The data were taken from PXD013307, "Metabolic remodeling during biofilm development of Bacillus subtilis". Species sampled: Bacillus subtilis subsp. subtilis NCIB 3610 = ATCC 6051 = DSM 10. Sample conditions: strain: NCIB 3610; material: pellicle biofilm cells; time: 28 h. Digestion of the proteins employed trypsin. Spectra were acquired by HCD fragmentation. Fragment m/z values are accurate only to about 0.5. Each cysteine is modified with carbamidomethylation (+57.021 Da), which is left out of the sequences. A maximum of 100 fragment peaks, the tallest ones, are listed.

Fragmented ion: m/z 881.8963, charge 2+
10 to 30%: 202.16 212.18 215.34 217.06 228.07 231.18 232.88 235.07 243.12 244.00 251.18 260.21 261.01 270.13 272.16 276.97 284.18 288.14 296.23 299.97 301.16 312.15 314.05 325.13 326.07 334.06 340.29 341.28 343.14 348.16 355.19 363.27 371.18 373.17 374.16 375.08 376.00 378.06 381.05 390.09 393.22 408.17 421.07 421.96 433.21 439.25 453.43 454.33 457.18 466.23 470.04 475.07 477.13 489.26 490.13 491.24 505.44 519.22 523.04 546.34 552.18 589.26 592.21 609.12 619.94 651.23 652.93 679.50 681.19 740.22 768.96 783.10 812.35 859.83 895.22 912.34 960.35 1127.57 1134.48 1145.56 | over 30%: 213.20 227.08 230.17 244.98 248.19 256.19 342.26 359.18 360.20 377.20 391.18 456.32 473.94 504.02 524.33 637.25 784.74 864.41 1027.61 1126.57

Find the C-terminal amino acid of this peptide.
Lysine, symbol K.

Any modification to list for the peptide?
No, none.

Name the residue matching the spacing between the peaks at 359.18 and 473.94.
The peaks are 114.76 apart, matching aspartate (D) with residue mass 115.03.

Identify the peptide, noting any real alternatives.
#1 NDEDYVDQFLFETK, high, 99%

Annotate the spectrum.
202.16 a2, 212.18 b2-18, 230.17 b2, 248.19 y2, 341.28 b3-18, 359.18 b3, 377.20 y3, 473.94 b4, 475.07 b4 M+1, 524.33 y4, 637.25 b5 or y5, 784.74 y6, 912.34 y7, 1027.61 y8, 1126.57 y9, 1127.57 y9 M+1

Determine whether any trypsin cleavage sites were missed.
Count: 0.